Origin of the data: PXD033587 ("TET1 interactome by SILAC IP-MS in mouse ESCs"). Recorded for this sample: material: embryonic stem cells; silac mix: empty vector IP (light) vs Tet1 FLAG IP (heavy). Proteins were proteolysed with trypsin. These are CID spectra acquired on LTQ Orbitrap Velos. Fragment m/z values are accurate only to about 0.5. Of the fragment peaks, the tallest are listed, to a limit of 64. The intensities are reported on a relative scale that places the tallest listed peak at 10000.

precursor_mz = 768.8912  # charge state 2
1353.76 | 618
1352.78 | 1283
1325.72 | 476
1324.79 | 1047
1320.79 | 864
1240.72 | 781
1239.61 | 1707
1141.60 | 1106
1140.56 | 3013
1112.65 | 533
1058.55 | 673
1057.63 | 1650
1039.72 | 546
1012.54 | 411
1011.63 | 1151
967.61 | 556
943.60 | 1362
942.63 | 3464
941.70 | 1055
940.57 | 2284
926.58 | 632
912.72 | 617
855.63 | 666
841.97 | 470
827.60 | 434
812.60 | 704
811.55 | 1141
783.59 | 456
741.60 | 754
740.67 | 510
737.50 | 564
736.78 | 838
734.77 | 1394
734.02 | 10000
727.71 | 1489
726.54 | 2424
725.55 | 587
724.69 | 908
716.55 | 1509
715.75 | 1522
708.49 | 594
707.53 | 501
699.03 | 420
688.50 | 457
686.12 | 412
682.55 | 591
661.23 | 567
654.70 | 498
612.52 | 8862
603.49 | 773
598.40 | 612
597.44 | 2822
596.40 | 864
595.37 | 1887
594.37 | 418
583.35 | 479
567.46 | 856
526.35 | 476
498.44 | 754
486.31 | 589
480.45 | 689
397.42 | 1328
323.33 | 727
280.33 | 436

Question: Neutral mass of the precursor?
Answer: Neutral mass = 2 × (m/z − 1.00728) = 1535.768 Da.

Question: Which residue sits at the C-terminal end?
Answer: R, arginine.

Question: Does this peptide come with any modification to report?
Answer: Affirmative: a heavy SILAC label on R4 and a heavy SILAC label on R13.

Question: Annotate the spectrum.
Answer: y3 +VIR(+10) (397.42); y4 +E (526.35); y5 +A (597.44); y6 +E (726.54); y7 +E (855.63); y8 +S (942.63); y9 +D (1057.63); y10 2+ +R(+10) (612.52); b4 (480.45); b5 +D (595.37); b6 +S (682.55); b7 +E (811.55); b8 +E (940.57); b9 +A (1011.63); b10 +E (1140.56); b11 +V (1239.61); b12 +I (1352.78); y2-H2O (280.33); y6-H2O (708.49); y9-H2O (1039.72); y11-H2O (1320.79); a5 (567.46); a7 (783.59); a10 (1112.65); a12 (1324.79); b5 isotope (596.40); y5 isotope (598.40); y6 isotope (727.71); b7 isotope (812.60); b8 isotope (941.70); y8 isotope (943.60); b9 isotope (1012.54); y9 isotope (1058.55); b10 isotope (1141.60); b11 isotope (1240.72); b12 isotope (1353.76)

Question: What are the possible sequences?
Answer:
#1 VVDR(+10)DSEEAEVIR(+10), 99%

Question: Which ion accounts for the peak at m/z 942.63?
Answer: That peak, m/z 942.63, is y8: the last 8 residues (SEEAEVIR), charge 1+.

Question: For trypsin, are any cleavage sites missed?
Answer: None were missed.

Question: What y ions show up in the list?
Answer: y3, y4, y5, y6, y7, y8, y9 and y10.

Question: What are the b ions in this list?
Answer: b4, b5, b6, b7, b8, b9, b10, b11 and b12.